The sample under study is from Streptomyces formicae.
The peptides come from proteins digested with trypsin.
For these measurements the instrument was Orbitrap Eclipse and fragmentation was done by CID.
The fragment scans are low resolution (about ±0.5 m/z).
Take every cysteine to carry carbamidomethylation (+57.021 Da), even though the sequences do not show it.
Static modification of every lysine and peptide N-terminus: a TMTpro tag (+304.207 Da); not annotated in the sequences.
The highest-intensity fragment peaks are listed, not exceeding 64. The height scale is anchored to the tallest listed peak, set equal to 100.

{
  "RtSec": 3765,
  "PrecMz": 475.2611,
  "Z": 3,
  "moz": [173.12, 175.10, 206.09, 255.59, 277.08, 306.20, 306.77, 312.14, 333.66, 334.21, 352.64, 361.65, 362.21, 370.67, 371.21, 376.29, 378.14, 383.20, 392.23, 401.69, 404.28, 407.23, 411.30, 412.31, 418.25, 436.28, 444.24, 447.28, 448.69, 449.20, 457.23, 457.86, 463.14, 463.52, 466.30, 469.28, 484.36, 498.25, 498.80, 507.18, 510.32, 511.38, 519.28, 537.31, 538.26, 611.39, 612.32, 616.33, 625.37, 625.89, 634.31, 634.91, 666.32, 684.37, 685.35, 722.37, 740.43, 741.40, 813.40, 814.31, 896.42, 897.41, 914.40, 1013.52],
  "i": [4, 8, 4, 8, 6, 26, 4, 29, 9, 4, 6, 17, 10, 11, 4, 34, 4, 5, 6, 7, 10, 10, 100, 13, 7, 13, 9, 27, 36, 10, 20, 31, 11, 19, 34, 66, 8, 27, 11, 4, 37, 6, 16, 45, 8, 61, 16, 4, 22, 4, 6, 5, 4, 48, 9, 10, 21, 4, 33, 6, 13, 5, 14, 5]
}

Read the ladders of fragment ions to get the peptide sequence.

The precursor ion (m/z 475.2611, charge 3+) has a neutral mass of 1422.761 Da.

The y series is read from the C-terminus and starts from water plus a proton (19.018):
y1 175.10: +156.08 = R
y2 312.14: +137.04 = H
y3 411.30: +99.16 = V
y4 510.32: +99.02 = V
y5 611.39: +101.07 = T
y6 740.43: +129.04 = E
Whole peptide (MH+) minus the last y ion: 683.34 = an unresolved gap

For the b series, read from the N-terminus and start from a proton (1.007):
b1 436.28: +435.27 = M with the terminal +304.21
b2 537.31: +101.03 = T
b3 684.37: +147.06 = F
b4 813.40: +129.03 = E
b5 914.40: +101.00 = T
b6 1013.52: +99.12 = V
From the end of the b ladder to the whole peptide (MH+, less water): 392.24 = an unresolved gap

The spectrum is assigned to MTFETVVHR, calculated mass 1422.761 Da.

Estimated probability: 99%
Fragment annotation: 175.10 [y1+]; 206.09 [y3++]; 255.59 [y4++]; 306.20 [y5++]; 312.14 [y2+]; 361.65 [y6-H2O++]; 370.67 [y6++]; 407.23 [b4++]; 411.30 [y3+]; 412.31 [y3+ 13C]; 436.28 [b1+]; 444.24 [y7++]; 448.69 [b5-H2O++]; 457.86 [b5++]; 469.28 [prec-H2O+++]; 498.25 [b6-H2O++]; 507.18 [b6++]; 510.32 [y4+]; 511.38 [y4+ 13C]; 519.28 [b2-H2O+]; 537.31 [b2+]; 538.26 [b2+ 13C]; 611.39 [y5+]; 612.32 [y5+ 13C]; 616.33 [b8-H2O++]; 625.37 [b8++]; 666.32 [b3-H2O+]; 684.37 [b3+]; 685.35 [b3+ 13C]; 722.37 [y6-H2O+]; 740.43 [y6+]; 741.40 [y6+ 13C]; 813.40 [b4+]; 814.31 [b4+ 13C]; 896.42 [b5-H2O+]; 897.41 [b5-H2O+ 13C]; 914.40 [b5+]; 1013.52 [b6+]